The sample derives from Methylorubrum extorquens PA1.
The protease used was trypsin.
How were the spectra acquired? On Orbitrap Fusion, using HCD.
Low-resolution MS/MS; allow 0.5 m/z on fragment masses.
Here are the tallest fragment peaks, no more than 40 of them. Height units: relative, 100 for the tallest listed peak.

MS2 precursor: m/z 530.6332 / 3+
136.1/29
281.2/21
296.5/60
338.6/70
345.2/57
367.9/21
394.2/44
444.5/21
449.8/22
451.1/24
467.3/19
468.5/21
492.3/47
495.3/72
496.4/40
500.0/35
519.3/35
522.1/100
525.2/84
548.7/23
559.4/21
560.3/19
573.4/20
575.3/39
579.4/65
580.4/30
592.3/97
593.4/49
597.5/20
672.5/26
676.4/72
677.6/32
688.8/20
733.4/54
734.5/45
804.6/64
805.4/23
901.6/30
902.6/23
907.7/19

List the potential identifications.
APLNVPPPAGPSFGIR, almost certain

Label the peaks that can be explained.
592.3 -> b6 | 676.4 -> y6 | 495.3 -> b5 | 579.4 -> y5 | 804.6 -> y8 | 345.2 -> y3 | 733.4 -> y7 | 593.4 -> b6 isotope | 492.3 -> y4 | 394.2 -> b8 2+ | 500.0 -> y10 2+ | 677.6 -> y6 isotope | 580.4 -> y5 isotope | 901.6 -> y9 | 672.5 -> b7-NH3 | 451.1 -> y9 2+ | 548.7 -> y11 2+ | 805.4 -> y8 isotope | 467.3 -> a5

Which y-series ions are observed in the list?
y3, y4, y5, y6, y7, y8, y9, y10 and y11.

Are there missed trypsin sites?
None were missed.

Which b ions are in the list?
b5, b6 and b8.

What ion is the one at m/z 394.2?
Peak at m/z 394.2, assigned b8 2+: the first 8 residues (APLNVPPP), charge 2+.